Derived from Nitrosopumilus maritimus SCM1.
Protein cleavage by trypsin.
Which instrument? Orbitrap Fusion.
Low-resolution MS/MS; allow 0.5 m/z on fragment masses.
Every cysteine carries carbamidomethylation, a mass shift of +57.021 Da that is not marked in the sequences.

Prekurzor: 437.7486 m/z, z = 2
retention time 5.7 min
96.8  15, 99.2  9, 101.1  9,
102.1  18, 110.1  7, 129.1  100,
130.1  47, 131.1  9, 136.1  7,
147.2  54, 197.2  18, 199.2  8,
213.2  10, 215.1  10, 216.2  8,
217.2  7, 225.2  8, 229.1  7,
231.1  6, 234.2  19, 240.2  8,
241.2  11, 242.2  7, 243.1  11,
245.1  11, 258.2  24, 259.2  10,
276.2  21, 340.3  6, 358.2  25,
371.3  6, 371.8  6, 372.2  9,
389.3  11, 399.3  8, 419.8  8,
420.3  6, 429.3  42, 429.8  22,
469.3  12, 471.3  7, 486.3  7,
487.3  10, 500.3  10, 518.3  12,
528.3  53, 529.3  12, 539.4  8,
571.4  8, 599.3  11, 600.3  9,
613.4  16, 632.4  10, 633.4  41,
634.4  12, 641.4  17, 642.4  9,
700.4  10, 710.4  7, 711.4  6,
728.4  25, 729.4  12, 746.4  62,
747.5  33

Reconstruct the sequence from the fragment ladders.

Precursor m/z 437.7486 at 2+ works out to 873.483 Da neutral mass.

We read the y series from the C-terminus, starting from water plus a proton (19.018):
y1 147.2: +128.2 = K/Q
y2 276.2: +129.0 = E
y3 389.3: +113.1 = L/I
y4 518.3: +129.0 = E
y5 633.4: +115.1 = D
y6 746.4: +113.0 = L/I
Intact peptide (MH+) less the final y ion: 128.1 = K/Q

b-ion ladder, read starting at the N-terminus, from a single proton (1.007):
b 486.3: +485.3 = a gap, left open
b 599.3: +113.0 = L/I
b 728.4: +129.1 = E
Step from the last b ion to MH+ less water: 128.1 = K/Q

KLDEIEK, calculated mass 873.481 Da, is the peptide that was matched. The masses do not tell L from I or K from Q, so that choice is not read from the ladders.

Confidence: 0.99
Matched peaks: 129.1 [y1-H2O] | 746.4 [y6] | 147.2 [y1] | 633.4 [y5] | 747.5 [y6 M+1] | 728.4 [b6] | 258.2 [y2-H2O] | 276.2 [y2] | 634.4 [y5 M+1] | 469.3 [b4-NH3] | 518.3 [y4] | 389.3 [y3] | 599.3 [b5] | 700.4 [a6] | 500.3 [y4-H2O] | 372.2 [y3-NH3] | 101.1 [a1] | 571.4 [a5] | 225.2 [b2-NH3] | 486.3 [b4] | 710.4 [b6-H2O] | 340.3 [b3-NH3] | 371.3 [y3-H2O]